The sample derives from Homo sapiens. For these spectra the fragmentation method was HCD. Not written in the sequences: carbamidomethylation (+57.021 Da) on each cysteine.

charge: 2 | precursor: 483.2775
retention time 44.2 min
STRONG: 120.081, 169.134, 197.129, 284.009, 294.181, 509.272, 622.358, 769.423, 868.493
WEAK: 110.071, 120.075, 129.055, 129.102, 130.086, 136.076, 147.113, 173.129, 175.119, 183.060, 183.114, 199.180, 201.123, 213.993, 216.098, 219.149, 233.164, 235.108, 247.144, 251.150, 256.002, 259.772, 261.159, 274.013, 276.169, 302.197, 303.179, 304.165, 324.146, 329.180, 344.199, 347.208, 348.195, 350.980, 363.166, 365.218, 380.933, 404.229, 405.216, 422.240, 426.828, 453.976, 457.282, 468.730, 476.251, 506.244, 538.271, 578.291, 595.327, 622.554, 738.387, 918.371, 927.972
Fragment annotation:
mz,ion
147.113,y1
294.181,y2
422.240,y3
509.272,y4
622.358,y5
769.423,y6
868.493,y7
197.129,b2
344.199,b3
457.282,b4
129.102,y1-H2O
130.086,y1-NH3
276.169,y2-H2O
404.229,y3-H2O
405.216,y3-NH3
169.134,a2
173.129,internal LS-CO
183.114,internal LS-H2O
201.123,internal LS
216.098,internal SQ
219.149,internal VF-CO
233.164,internal FL-CO
247.144,internal VF
261.159,internal FL
329.180,internal LSQ
348.195,internal FLS
363.166,internal SQF
476.251,internal FLSQ
120.081,F immonium
Call: PVFLSQFK
Confidence: high
Theoretical neutral mass: 964.5382 Da | Precursor mass error: +2.3 ppm | Explained intensity: 79% | Bonds covered: 7 of 7 | Taxon: Homo sapiens | Order taken from the database: none